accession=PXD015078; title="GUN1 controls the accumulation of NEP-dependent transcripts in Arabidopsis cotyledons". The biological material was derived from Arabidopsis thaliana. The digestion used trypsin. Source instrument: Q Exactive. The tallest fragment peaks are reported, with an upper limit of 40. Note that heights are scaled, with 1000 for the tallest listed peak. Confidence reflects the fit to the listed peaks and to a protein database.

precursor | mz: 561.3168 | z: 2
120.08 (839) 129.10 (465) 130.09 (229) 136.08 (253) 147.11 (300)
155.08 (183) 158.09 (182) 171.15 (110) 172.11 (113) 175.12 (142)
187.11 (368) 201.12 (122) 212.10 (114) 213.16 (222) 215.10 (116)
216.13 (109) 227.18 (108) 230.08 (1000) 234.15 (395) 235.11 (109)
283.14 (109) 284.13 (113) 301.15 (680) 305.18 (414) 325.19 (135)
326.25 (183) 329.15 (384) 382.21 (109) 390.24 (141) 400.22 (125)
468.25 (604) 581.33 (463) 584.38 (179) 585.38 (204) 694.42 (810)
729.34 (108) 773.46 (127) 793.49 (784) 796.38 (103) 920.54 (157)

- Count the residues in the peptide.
  Length: 11 residues.

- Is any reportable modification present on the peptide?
  No, none to report.

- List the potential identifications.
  {"GGDVVLLYASK": "99%"}

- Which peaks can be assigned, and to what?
  129.10 is y1-H2O; 130.09 is y1-NH3; 136.08 is immonium Y; 147.11 is y1; 187.11 is DV-CO internal; 213.16 is VL internal; 215.10 is DV internal; 216.13 is y2-H2O; 227.18 is LL internal; 230.08 is b3; 234.15 is y2; 235.11 is YA internal; 301.15 is a4; 305.18 is y3; 326.25 is VLL internal; 329.15 is b4; 390.24 is LLY internal; 468.25 is y4; 581.33 is y5; 694.42 is y6; 793.49 is y7

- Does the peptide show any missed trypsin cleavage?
  Zero missed sites.